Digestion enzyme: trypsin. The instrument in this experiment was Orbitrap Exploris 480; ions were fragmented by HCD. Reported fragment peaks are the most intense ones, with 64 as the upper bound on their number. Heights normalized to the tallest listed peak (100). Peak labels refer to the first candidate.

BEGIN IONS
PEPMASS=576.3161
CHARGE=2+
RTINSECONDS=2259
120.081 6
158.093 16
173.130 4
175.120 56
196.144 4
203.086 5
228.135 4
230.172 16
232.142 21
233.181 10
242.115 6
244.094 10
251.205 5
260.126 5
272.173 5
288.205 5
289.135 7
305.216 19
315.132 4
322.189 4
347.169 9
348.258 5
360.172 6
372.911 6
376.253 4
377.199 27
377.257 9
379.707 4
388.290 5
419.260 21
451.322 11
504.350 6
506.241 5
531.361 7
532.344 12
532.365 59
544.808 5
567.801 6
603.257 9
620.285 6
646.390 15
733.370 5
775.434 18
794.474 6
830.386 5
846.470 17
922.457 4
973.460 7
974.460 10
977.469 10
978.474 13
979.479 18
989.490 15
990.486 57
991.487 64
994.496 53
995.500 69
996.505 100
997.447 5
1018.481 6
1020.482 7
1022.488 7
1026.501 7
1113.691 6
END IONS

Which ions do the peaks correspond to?
158.093 y1-NH3 | 175.120 y1 | 289.135 y2-NH3 | 305.216 tag ion | 315.132 internal NEA | 360.172 y3-NH3 | 377.199 y3 | 419.260 b1 | 504.350 a2 | 506.241 y4 | 532.344 b2 | 567.801 parent-NH3(2+) | 603.257 y5-NH3 | 620.285 y5 | 646.390 b3 | 733.370 y6 | 775.434 b4 | 846.470 b5

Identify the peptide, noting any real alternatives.
[TMTpro]-NINEAMR (very high, 99%)